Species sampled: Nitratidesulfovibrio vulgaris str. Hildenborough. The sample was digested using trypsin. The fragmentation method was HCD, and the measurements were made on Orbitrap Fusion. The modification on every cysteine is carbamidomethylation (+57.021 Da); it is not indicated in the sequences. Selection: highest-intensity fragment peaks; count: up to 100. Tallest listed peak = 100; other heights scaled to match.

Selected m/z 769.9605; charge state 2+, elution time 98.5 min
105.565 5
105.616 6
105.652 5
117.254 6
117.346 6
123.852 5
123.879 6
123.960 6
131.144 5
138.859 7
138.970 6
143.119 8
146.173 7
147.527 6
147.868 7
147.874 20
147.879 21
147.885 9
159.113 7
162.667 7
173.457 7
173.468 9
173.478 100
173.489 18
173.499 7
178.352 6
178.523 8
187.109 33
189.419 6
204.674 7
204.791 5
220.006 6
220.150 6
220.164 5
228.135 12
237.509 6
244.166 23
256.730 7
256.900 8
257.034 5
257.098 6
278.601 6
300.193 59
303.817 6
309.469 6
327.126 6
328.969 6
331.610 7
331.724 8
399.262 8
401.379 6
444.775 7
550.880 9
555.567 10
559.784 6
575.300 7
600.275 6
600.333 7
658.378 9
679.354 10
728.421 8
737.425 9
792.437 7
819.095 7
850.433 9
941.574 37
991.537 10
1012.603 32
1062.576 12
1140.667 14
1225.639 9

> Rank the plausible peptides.
SVLVQAGILSVDLPK
Certainty: 0.99
Close rivals: none found

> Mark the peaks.
159.113,a2
187.109,b2
244.166,y2
300.193,b3
399.262,b4
658.378,y6
941.574,y9
1012.603,y10
1140.667,y11
Likely also present: AAGIYAQALGAFTGAR (2+, m/z 769.41): y7 679.354, y8 792.437, y10 991.537, y11 1062.576, y12 1225.639